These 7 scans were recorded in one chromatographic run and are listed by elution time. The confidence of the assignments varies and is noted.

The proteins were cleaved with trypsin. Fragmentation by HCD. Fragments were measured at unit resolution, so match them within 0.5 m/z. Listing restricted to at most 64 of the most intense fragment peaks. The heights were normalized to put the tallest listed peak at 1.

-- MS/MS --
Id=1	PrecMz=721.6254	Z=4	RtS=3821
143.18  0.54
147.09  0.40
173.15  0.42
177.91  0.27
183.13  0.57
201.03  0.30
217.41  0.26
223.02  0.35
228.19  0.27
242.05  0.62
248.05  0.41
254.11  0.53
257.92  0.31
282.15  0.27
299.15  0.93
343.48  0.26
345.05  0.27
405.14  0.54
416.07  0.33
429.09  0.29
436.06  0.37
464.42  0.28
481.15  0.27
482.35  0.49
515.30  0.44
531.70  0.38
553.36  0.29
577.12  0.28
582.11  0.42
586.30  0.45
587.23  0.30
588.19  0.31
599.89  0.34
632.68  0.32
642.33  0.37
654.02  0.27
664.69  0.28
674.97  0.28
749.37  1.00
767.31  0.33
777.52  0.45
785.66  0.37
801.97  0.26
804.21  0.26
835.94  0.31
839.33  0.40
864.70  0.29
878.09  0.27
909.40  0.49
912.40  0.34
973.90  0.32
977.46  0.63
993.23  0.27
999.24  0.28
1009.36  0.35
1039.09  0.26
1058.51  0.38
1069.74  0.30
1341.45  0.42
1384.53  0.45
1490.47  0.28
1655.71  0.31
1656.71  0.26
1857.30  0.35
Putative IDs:
  (cam)-LKPIAAEVYEHTEGSTTSYYAVAVVK [15%]
  LK(cam)PIAAEVYEHTEGSTTSYYAVAVVK [5%]
  LKPIAAEVYEH(cam)TEGSTTSYYAVAVVK [5%]
  something unlisted [75%]
Ions assigned under the best match:
- y7+, 749.37
- b2+, 299.15
- b18-H2O++, 977.46
- a1+, 143.18
- y6+, 586.30
- y5+, 515.30
- y3++, 173.15
- y1+, 147.09
- y8+, 912.40
- y4+, 416.07
- y13-NH3++ or y13-H2O++, 664.69
- b2-NH3+, 282.15
- y3+, 345.05
- y2-H2O+, 228.19

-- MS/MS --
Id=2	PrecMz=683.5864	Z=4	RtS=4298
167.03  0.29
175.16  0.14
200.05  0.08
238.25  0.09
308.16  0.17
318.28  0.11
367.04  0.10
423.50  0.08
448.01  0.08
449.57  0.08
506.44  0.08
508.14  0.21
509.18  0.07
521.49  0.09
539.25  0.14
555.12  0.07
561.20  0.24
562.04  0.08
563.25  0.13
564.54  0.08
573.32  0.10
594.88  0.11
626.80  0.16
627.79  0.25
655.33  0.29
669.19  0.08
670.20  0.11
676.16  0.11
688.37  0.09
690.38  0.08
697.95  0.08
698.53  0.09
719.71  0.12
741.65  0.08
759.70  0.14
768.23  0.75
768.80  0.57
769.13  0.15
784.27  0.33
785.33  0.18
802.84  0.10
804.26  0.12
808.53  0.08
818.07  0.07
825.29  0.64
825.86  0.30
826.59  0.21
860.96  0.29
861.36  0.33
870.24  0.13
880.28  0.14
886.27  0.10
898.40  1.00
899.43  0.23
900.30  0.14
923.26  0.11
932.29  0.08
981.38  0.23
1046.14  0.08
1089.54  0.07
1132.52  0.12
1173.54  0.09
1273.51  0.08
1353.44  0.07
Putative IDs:
  (cam)-HLTVFENLANPADRDQYELLC(cam)R [40%]
  H(cam)LTVFENLANPADRDQYELLC(cam)R [30%]
  something unlisted [30%]
Ions assigned under the best match:
- b7+, 898.40
- y12++, 768.23
- y13++, 825.29
- b6+, 784.27
- y14++, 861.36
- a1+, 167.03
- b5+, 655.33
- y4+, 561.20
- b7+ isotope, 899.43
- y7+, 981.38
- b4+, 508.14
- b6+ isotope, 785.33
- b2+, 308.16
- y9++, 626.80
- y1+, 175.16
- b7-H2O+, 880.28
- y11++, 719.71
- y4+ isotope, 562.04
- b8++, 506.44
- y3+, 448.01
- y5+, 690.38
- b7++, 449.57
- b4+ isotope, 509.18

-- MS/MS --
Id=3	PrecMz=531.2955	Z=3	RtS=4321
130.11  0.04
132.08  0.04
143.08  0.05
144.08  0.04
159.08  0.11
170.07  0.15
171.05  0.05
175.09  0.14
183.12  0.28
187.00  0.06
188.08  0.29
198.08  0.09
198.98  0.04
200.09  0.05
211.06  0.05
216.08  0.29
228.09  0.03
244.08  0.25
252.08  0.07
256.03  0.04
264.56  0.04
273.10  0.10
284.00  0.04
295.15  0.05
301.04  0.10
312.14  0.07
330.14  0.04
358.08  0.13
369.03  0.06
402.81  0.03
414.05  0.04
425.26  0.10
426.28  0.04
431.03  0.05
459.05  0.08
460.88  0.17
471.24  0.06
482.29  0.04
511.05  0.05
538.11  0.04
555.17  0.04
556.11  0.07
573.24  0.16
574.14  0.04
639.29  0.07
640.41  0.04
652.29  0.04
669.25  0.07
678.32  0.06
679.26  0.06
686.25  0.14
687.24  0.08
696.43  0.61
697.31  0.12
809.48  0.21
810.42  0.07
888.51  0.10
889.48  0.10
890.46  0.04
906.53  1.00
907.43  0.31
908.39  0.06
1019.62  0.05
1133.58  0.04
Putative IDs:
  (cam)-SAGWNIPIGTLLHR [35%]
  (cam)-SAGWNIPIGTLIHR [35%]
  something unlisted [30%]
Ions assigned under the best match:
- y8+, 906.53
- y6+, 696.43
- y8+ isotope, 907.43
- b2+, 216.08
- a2+, 188.08
- y7+, 809.48
- b5+, 573.24
- b6+, 686.25
- y1+, 175.09
- y6+ isotope, 697.31
- Imm-W, 159.08
- b3+, 273.10
- y8-H2O+, 888.51
- y3+, 425.26
- b2-H2O+, 198.08
- b6+ isotope, 687.24
- y7+ isotope, 810.42
- b6-NH3+, 669.25
- y2+, 312.14
- y5+, 639.29
- y6-H2O+, 678.32
- y2-NH3+, 295.15
- y9+, 1019.62
- b5-H2O+, 555.17
- b5+ isotope, 574.14
- y10+, 1133.58
- y3+ isotope, 426.28
- y5+ isotope, 640.41

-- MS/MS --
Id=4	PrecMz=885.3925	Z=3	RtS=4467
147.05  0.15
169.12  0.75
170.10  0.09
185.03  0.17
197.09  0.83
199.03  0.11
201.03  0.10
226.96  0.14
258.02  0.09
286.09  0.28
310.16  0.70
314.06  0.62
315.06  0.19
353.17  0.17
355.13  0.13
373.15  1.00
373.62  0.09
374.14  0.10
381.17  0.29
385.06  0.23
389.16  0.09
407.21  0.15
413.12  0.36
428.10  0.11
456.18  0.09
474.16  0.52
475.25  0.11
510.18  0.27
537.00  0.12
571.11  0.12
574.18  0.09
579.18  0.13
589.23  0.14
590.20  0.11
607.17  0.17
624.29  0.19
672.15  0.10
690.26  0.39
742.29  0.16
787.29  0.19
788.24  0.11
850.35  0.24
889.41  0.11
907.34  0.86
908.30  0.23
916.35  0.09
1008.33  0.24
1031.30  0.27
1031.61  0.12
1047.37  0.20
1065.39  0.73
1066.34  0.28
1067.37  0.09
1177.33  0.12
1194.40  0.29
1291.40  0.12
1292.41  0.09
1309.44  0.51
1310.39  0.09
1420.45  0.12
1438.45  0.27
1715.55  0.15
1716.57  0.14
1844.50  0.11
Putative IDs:
  C(cam)GLVPVLAENYEN(deam)EGTGC(cam)TDTPEK [95%]
Share of listed intensity explained: 53%
Ions assigned:
- y3+, 373.15
- y8+, 907.34
- y10+, 1065.39
- b6++ or b3-NH3+, 314.06
- y4+, 474.16
- y12+, 1309.44
- y6+, 690.26
- y11+, 1194.40
- y10+ isotope, 1066.34
- y13+, 1438.45
- y7+, 850.35
- y9+, 1008.33
- y8+ isotope, 908.30
- y10-H2O+, 1047.37
- y1+, 147.05
- y15+, 1715.55
- y5+, 589.23
- y15+ isotope, 1716.57
- y3-H2O+, 355.13
- y12-H2O+, 1291.40
- y11-NH3+, 1177.33
- y5-H2O+, 571.11
- y13-H2O+, 1420.45
- y16+, 1844.50
- y4+ isotope, 475.25
- y2-H2O+, 258.02
- y12-H2O+ isotope, 1292.41
- y4-H2O+, 456.18
- y12+ isotope, 1310.39

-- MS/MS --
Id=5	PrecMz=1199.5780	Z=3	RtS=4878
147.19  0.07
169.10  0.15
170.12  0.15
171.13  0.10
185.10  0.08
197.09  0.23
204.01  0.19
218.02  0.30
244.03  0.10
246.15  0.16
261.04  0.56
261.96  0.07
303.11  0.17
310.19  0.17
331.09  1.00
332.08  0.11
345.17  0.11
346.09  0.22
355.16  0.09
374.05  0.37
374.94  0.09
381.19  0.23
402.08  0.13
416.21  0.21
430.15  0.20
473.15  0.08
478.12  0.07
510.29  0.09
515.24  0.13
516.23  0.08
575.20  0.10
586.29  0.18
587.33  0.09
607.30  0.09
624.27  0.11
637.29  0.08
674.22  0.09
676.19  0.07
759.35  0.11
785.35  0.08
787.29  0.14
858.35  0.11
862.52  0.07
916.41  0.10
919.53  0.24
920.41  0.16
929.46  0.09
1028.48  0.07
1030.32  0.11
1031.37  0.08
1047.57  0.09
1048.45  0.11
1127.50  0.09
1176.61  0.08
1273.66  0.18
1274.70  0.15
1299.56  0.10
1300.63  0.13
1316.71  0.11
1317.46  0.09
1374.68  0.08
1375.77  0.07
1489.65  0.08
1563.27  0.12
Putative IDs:
  (carb)-C(cam)GLVPVLAENYENEGTGC(cam)TDTPEKGYLAVAVVK [75%]
  something unlisted [25%]
Ions assigned:
- b2+, 261.04
- b3+, 374.05
- y9+, 919.53
- a3+, 346.09
- y4+, 416.21
- b1+, 204.01
- y12+, 1273.66
- y6+, 586.29
- y2+, 246.15
- y9+ isotope, 920.41
- y12+ isotope, 1274.70
- y5+, 515.24
- y3+, 345.17
- y20++, 1048.45
- y24-NH3++ or y24-H2O++, 1299.56
- y10+, 1047.57
- y6+ isotope, 587.33
- b3+ isotope, 374.94
- y13+, 1374.68
- y14+, 1489.65
- y11+, 1176.61
- b4+, 473.15
- y1+, 147.19
- y8+, 862.52
- y13+ isotope, 1375.77

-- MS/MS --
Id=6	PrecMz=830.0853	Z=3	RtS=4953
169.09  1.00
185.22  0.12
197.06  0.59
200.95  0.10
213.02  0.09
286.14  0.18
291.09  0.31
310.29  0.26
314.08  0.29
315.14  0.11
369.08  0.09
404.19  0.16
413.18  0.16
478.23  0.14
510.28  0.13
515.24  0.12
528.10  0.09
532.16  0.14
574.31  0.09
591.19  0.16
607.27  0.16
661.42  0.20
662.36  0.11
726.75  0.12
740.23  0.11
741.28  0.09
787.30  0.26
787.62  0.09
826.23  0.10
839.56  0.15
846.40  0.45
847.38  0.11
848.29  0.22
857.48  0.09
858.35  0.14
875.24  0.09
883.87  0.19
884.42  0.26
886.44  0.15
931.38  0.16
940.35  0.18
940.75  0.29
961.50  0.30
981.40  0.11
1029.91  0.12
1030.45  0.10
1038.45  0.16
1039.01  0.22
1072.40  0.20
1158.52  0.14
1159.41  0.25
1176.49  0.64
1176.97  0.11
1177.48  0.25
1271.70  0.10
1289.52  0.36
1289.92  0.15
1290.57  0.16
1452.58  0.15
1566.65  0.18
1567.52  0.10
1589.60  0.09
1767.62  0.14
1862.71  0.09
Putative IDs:
  C(pyrocam)GLVPVLAENYLSQDGKEQLGSK [75%]
  something unlisted [25%]
Ions assigned:
- y11+, 1176.49
- y8+, 846.40
- y12+, 1289.52
- y3+, 291.09
- y9+, 961.50
- y17++, 940.75
- b3+, 314.08
- y16++, 884.42
- y15++, 848.29
- y19++, 1039.01
- y6+, 661.42
- y10-NH3+, 1072.40
- a3+, 286.14
- y14+, 1566.65
- b6-H2O+ or b11-H2O++, 591.19
- y17-H2O++, 931.38
- b4+, 413.18
- y4+, 404.19
- y13+, 1452.58
- y15-H2O++, 839.56
- y5+, 532.16
- y11-H2O+, 1158.52
- b5+, 510.28
- y13++, 726.75
- y5-NH3+, 515.24
- y8+ isotope, 847.38
- y6+ isotope, 662.36
- b2+, 200.95
- y14+ isotope, 1567.52

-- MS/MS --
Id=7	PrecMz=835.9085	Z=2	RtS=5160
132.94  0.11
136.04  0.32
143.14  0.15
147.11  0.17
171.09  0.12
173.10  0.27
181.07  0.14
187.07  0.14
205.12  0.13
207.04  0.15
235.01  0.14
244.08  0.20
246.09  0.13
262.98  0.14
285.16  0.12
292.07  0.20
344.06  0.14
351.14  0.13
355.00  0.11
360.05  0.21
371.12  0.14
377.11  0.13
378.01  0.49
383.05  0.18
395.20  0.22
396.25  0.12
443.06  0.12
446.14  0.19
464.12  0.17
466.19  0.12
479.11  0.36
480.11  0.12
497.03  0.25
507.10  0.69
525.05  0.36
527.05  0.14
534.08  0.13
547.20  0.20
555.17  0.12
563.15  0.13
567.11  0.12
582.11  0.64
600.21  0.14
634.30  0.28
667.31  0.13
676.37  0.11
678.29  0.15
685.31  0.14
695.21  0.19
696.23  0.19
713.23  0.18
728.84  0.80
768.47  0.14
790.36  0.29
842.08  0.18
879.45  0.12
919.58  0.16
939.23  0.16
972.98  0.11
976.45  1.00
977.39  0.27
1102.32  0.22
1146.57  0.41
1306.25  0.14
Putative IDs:
  C(pyrocam)FSFGIGEGVSTSLVK [70%]
  something unlisted [30%]
Ions assigned:
- y10+, 976.45
- b4-H2O+, 507.10
- b5+, 582.11
- b3+, 378.01
- y12+, 1146.57
- b4+, 525.05
- y8+, 790.36
- y6+, 634.30
- y10+ isotope, 977.39
- a4+, 497.03
- b3-H2O+, 360.05
- y5+, 547.20
- b6+, 695.21
- y4+, 446.14
- y1+, 147.11
- a2+, 262.98
- y2+, 246.09